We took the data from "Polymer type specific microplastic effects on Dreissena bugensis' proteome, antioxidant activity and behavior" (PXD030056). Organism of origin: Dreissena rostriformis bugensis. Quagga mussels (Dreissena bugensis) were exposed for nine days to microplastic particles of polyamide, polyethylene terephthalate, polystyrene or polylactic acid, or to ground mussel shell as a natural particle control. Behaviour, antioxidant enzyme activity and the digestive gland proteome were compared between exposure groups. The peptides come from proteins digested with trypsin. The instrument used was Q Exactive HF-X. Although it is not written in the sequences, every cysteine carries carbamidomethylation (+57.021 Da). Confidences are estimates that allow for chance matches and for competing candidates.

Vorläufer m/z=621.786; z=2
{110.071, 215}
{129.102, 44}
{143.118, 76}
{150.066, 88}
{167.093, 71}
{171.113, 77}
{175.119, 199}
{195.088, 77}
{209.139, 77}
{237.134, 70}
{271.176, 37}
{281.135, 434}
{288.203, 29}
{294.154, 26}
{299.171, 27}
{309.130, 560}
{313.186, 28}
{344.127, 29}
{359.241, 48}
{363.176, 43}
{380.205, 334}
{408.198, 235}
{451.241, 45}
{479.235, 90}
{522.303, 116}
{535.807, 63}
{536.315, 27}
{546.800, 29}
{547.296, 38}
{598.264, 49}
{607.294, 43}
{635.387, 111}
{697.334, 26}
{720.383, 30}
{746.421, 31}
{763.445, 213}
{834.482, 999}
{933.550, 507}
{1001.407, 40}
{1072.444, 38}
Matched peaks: 129.102 = y1-H2O, 143.118 = a2, 171.113 = b2, 598.264 = y5, 697.334 = y6, 1001.407 = y9, 1072.444 = y10
Putative IDs:
#1 AVASGCVGSFCK [fairly confident, 90%]
Modified residues: only the fixed ones
Chemical formula: C51H83N15O17S2
Measured neutral mass: 1241.557 Da
Another precursor seems to contribute: GGGHVAQIYAIR/2 at m/z 621.34, with 175.119 = y1, 288.203 = y2, 309.130 = b4, 359.241 = y3, 408.198 = b5, 479.235 = b6, 522.303 = y4, 607.294 = b7, 635.387 = y5, 720.383 = b8, 763.445 = y6, 834.482 = y7, 933.550 = y8